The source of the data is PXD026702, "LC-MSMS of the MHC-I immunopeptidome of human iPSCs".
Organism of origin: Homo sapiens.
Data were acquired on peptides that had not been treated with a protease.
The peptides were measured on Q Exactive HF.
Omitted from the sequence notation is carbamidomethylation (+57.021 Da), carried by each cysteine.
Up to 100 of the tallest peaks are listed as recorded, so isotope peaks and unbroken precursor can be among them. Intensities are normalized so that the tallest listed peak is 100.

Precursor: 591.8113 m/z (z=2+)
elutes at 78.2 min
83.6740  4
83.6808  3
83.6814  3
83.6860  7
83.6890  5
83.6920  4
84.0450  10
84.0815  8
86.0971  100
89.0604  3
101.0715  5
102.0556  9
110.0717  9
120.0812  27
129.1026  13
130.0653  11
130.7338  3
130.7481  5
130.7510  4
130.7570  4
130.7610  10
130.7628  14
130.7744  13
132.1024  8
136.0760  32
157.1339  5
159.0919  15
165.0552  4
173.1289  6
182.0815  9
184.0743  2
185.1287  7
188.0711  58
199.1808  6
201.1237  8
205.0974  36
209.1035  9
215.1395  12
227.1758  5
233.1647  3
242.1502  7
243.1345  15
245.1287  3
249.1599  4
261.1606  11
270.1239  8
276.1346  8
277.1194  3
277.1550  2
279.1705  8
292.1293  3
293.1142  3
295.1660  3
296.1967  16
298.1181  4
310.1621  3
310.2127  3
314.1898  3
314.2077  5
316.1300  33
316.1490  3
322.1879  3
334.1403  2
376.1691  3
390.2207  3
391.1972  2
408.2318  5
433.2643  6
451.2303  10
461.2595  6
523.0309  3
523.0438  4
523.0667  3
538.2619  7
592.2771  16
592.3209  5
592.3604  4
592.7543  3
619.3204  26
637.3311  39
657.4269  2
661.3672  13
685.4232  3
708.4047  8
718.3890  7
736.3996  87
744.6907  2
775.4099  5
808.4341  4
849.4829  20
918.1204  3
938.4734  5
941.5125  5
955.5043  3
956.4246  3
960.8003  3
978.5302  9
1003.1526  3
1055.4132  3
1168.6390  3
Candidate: HAIESVVIEW
P(correct): 99%
Formula: C55H83N13O16
Calculated monoisotopic mass: 1181.6081 Da
Matched intensity: 49%
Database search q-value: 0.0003
Source protein: Dynein axonemal heavy chain 11 (DNAH11, Q96DT5)
Stretches of unproven order: H1-A2
Fragment annotation:
86.0971 Imm-L/I
736.3996 b7
637.3311 b6
205.0974 y1
316.1300 y2-18
619.3204 b6-18
849.4829 b8
159.0919 Imm-W
243.1345 internal IE
215.1395 internal IE-28
84.0450 Imm-E-18
451.2303 b4
102.0556 Imm-E
209.1035 b2
110.0717 Imm-H
978.5302 b9
708.4047 a7
718.3890 b7-18
185.1287 internal AI
538.2619 b5
157.1339 internal AI-28
310.1621 b6-18(2+)
322.1879 b3
316.1490 internal ESV
334.1403 y2